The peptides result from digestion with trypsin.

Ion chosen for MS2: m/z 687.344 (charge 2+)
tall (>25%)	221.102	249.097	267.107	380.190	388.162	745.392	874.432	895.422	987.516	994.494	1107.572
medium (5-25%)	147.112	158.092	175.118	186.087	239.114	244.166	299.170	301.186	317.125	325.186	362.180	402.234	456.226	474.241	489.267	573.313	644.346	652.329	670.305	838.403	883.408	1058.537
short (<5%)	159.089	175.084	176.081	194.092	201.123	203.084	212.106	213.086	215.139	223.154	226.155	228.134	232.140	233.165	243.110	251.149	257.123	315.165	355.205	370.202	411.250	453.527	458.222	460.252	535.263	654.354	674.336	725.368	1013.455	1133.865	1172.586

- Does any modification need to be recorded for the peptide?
  No, nothing to report.

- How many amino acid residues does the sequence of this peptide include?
  Length: 12 residues.

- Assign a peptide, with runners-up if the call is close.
  EHIVGWYSTGPK
Estimated probability: 99%

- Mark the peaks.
  267.107 b2, 994.494 y9, 895.422 y8, 249.097 b2-H2O, 1107.572 y10, 380.190 b3, 362.180 b3-H2O, 489.267 y5, 301.186 y3, 652.329 y6, 147.112 y1, 402.234 y4, 239.114 a2, 838.403 y7, 244.166 y2, 251.149 HI internal, 159.089 Imm-W, 226.155 y2-H2O, 223.154 HI-CO internal

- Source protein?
  26S proteasome non-ATPase regulatory subunit 7 homolog B (RPN8B, Q9C774), residues 96 to 107 (other genes whose proteins hold it: 2).

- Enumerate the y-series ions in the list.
  y1, y2, y3, y4, y5, y6, y7, y8, y9 and y10.